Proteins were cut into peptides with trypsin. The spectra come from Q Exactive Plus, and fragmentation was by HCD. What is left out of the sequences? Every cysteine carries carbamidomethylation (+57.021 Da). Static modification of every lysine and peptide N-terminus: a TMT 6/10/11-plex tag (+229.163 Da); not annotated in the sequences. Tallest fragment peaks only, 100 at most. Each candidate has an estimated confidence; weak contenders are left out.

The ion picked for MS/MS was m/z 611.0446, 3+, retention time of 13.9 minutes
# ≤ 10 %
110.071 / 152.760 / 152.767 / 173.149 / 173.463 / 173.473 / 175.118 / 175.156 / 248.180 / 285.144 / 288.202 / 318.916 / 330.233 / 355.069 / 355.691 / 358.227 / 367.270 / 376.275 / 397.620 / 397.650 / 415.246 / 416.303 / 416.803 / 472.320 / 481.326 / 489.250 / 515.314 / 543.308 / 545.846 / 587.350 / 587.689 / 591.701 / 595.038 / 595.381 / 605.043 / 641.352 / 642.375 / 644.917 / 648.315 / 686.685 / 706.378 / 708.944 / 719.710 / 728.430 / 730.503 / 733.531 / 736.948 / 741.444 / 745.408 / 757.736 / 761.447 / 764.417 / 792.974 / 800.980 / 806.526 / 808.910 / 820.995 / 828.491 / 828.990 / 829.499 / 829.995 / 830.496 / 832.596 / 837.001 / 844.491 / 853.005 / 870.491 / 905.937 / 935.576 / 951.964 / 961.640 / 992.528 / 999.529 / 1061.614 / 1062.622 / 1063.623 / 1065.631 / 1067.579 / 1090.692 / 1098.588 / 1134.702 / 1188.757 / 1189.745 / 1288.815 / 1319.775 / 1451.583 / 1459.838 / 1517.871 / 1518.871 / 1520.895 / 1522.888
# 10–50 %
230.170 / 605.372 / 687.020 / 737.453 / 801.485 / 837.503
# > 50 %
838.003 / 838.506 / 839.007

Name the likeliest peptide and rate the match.
QGQVVEEVKK (confidence 0.99)

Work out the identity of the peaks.
230.170 whole tag | 330.233 a1 | 358.227 b1 | 367.270 y2^2+ | 376.275 y1 | 415.246 b2 | 416.803 y3^2+ | 472.320 y4-H2O^2+ | 481.326 y4^2+ | 515.314 a3 | 543.308 b3 | 545.846 y5^2+ | 595.381 y6^2+ | 605.043 p-H2O^3+ | 605.372 p-NH3^3+ | 642.375 b4 | 644.917 y7^2+ | 708.944 y8^2+ | 728.430 b9^2+ | 733.531 y2 | 737.453 y9^2+ | 741.444 b5 | 832.596 y3 | 870.491 b6 | 961.640 y4 | 999.529 b7 | 1090.692 y5 | 1098.588 b8 | 1189.745 y6 | 1288.815 y7

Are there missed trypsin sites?
Cleavage did not occur after K9; the total is 1.

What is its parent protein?
40S ribosomal protein S8 (CTHT_0005360, G0RY45, Chaetomium thermophilum), residues 129 to 138.

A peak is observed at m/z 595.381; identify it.
The peak at m/z 595.381 comes from y6^2+, that is, the last 6 residues (VEEVKK), charge 2+.